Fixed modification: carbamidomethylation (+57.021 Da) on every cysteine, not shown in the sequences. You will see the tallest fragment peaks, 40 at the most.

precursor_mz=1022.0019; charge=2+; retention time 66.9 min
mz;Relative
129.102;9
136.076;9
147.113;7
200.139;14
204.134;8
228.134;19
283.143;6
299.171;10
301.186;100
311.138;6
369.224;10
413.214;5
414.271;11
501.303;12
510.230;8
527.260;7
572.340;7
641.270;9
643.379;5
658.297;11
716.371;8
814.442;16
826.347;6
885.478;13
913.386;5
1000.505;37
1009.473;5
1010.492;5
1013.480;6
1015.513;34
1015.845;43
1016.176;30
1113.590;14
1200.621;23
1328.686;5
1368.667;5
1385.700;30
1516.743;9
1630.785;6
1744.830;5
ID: NLANNMGQSLN[+0.9840]AGNAASLPGK
Certainty: 99%
Modified residues: deamidation on N11 | Theoretical neutral mass: 2041.9851 Da | Mass error: +2.0 ppm | Intensity explained: 73% | Backbone bonds with an ion: 18 of 20 | Neutral mass: 2041.989 Da | Order not fixed by the main ion series: N1-L2, G13-N14
Fragment annotation:
y1	147.113
y2	204.134
y3	301.186
y4	414.271
y5	501.303
y6	572.340
y7	643.379
y9	814.442
y10	885.478
y11	1000.505
y12	1113.590
y13	1200.621
y14	1328.686
y15	1385.700
y16	1516.743
y17	1630.785
y18	1744.830
b2	228.134
b3	299.171
b4	413.214
b5	527.260
b6	658.297
y1-H2O	129.102
y15-NH3	1368.667
b5-NH3	510.230
b6-NH3	641.270
b8-NH3	826.347
b9-NH3	913.386
a2	200.139
precursor-NH3++	1013.480

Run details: Experimental condition: material: tempeh; extract: SDS lysate, S-Trap tryptic peptides. The digest was prepared with trypsin. Run on Orbitrap Exploris 480, fragmented with HCD.